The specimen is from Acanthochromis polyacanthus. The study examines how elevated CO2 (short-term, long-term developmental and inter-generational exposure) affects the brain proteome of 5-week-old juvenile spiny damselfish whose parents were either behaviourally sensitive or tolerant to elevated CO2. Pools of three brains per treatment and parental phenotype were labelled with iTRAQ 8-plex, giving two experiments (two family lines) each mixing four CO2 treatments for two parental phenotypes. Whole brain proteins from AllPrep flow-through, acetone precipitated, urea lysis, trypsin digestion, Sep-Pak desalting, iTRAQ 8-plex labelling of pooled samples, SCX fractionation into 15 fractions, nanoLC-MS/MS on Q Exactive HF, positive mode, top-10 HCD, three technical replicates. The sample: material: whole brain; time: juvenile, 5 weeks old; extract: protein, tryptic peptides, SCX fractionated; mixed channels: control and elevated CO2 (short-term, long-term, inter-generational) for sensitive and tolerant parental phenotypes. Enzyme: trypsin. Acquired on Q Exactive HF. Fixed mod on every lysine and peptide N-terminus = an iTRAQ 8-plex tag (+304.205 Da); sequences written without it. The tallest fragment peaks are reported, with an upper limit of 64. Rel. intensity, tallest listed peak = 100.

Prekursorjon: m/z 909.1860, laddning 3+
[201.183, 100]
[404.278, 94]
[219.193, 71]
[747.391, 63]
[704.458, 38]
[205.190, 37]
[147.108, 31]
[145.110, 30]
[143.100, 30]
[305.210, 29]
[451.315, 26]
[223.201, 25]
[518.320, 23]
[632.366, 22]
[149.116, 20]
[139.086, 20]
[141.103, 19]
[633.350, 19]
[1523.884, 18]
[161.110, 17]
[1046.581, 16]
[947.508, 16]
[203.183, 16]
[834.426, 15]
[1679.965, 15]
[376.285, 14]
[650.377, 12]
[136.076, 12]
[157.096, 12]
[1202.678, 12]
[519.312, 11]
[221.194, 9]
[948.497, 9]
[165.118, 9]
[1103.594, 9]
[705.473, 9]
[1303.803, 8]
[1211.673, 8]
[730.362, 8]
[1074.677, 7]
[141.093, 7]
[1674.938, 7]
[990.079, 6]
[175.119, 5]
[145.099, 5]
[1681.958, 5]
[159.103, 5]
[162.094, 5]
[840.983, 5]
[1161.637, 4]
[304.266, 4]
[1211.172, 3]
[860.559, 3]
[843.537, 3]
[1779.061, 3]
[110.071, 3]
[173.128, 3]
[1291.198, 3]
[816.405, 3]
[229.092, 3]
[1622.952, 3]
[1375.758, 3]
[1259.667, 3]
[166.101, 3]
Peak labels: 136.076 -> Y immonium, 157.096 -> int VG, 229.092 -> int NN, 305.210 -> intact tag, 376.285 -> a1, 404.278 -> b1, 451.315 -> y1, 518.320 -> b2, 632.366 -> b3, 704.458 -> y4, 730.362 -> b4-NH3, 747.391 -> b4, 816.405 -> b5-H2O, 834.426 -> b5, 843.537 -> y5-NH3, 860.559 -> y5, 947.508 -> b6, 990.079 -> y16(2+), 1046.581 -> b7, 1074.677 -> y7, 1103.594 -> b8, 1161.637 -> y19(2+), 1202.678 -> b9, 1259.667 -> b10, 1303.803 -> y9, 1523.884 -> y11, 1622.952 -> y12, 1679.965 -> y13, 1779.061 -> y14
Best match: VNNN(deam)SLVGVGYTQTLRPGVK
How sure: leaning
Could also be: VNN(deam)NSLVGVGYTQTLRPGVK - doubtful; VN(deam)NNSLVGVGYTQTLRPGVK - doubtful
Same sequence; the site is what is uncertain.
Source protein: Non-selective voltage-gated ion channel VDAC2 (A0A3Q1EJC2)
Organism: Acanthochromis polyacanthus
Precursor neutral mass: 2724.536 Da